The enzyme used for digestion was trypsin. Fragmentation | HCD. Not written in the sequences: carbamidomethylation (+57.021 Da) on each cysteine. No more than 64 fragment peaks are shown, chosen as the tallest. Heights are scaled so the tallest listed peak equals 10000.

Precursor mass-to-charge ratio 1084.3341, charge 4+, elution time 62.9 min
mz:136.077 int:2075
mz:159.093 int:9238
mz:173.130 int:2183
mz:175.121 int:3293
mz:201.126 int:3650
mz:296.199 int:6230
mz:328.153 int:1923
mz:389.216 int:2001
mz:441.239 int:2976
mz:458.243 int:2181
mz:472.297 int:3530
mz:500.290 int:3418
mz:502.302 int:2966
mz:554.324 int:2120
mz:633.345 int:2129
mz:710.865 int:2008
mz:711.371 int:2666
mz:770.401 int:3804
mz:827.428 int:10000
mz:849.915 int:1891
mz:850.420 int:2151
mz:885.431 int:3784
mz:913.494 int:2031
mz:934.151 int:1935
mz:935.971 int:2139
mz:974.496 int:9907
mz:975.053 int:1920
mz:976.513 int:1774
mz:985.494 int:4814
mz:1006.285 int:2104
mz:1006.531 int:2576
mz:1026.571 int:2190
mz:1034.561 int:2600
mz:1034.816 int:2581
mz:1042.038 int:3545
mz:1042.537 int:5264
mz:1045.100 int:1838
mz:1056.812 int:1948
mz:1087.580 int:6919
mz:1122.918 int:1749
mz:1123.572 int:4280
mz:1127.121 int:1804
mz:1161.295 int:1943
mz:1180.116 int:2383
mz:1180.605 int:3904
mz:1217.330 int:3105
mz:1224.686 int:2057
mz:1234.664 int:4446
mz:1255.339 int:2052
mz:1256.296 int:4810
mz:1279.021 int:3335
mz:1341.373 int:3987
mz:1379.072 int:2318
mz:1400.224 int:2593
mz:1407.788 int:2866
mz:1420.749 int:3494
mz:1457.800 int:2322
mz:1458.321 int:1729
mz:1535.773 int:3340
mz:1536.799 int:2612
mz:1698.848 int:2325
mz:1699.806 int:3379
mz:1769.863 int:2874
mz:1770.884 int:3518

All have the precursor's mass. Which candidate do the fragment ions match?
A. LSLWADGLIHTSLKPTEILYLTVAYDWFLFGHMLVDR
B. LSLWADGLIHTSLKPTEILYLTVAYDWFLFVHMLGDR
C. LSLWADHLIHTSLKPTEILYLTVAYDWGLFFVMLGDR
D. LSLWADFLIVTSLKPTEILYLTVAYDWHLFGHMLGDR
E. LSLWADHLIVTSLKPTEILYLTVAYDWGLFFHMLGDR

Selected: A, LSLWADGLIHTSLKPTEILYLTVAYDWFLFGHMLVDR. The b and y ions that match come to 27 for A, 23 for B, 5 for C, 6 for D and 5 for E.

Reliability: confident
Fragment ions: y7 = 827.428 | y8 = 974.496 | imm(W) = 159.093 | y9 = 1087.580 | b3-H2O = 296.199 | y17^2 M+1 = 1042.537 | y16^2 = 985.494 | y10 = 1234.664 | y18^2 = 1123.572 | y6 = 770.401 | y14^2 = 885.431 | b2 = 201.126 | y17^2 = 1042.038 | a4 = 472.297 | y11 = 1420.749 | b4 = 500.290 | y12 = 1535.773 | y33^3 = 1279.021 | y1 = 175.121 | int(PTEI) = 441.239 | y4 = 502.302 | y14 = 1769.863 | b13 = 1407.788 | y11^2 M+1 = 711.371 | y23^2 = 1400.224 | y19^2 = 1180.116 | y13 = 1698.848 | b26^2 = 1457.800 | a2 = 173.130 | int(SLWA) = 458.243 | y13^2 M+1 = 850.420 | y5 = 633.345 | int(PTEIL) = 554.324 | imm(Y) = 136.077 | b22-H2O^2 = 1224.686 | y32^3 = 1255.339 | y11^2 = 710.865 | y3 = 389.216 | int(PTE) = 328.153 | y13^2 = 849.915 | b19^2 = 1045.100 | y24^3 = 976.513